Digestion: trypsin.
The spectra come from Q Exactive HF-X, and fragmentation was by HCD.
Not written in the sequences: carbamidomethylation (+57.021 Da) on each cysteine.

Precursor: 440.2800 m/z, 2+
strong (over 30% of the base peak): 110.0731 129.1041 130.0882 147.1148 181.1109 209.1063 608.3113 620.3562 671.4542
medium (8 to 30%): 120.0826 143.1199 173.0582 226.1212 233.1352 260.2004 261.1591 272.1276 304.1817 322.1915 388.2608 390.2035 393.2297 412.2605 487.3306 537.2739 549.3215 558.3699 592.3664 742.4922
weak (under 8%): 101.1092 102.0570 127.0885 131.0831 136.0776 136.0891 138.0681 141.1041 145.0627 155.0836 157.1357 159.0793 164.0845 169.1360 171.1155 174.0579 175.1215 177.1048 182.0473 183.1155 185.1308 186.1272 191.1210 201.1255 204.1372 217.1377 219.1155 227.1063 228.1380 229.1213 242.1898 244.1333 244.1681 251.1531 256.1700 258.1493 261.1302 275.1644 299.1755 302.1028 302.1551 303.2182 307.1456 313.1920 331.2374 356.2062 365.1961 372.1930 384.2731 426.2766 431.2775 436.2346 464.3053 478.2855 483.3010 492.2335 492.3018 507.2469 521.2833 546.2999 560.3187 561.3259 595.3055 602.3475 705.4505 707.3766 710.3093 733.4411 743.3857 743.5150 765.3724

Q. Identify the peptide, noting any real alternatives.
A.
1) HAIAVGALK - confident

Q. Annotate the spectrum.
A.
* 101.1092 = imm. K
* 110.0731 = imm. H
* 129.1041 = y(1)-H2O
* 130.0882 = y(1)-NH3
* 143.1199 = internal-AV-CO
* 147.1148 = y(1)
* 157.1357 = internal-AI-CO
* 171.1155 = internal-AV
* 181.1109 = a(2)
* 185.1308 = internal-AI
* 209.1063 = b(2)
* 228.1380 = internal-AVG
* 242.1898 = y(2)-H2O
* 244.1681 = y(5)^2
* 256.1700 = internal-AIA
* 260.2004 = y(2)
* 275.1644 = b(6)^2
* 299.1755 = internal-AVGA
* 304.1817 = b(3)-H2O
* 322.1915 = b(3)
* 331.2374 = y(3)
* 388.2608 = y(4)
* 393.2297 = b(4)
* 431.2775 = prec-H2O^2
* 464.3053 = a(5)
* 487.3306 = y(5)
* 492.3018 = b(5)
* 549.3215 = b(6)
* 558.3699 = y(6)
* 592.3664 = a(7)
* 602.3475 = b(7)-H2O
* 620.3562 = b(7)
* 671.4542 = y(7)
* 705.4505 = a(8)
* 733.4411 = b(8)
* 742.4922 = y(8)
Probably co-isolated: DGVAFEGGK, 2+, precursor 440.22. Ions: b(2) 173.0582, y(2) 204.1372, y(3) 261.1591, b(3) 272.1276, y(4) 390.2035, y(5) 537.2739, y(6) 608.3113, y(7) 707.3766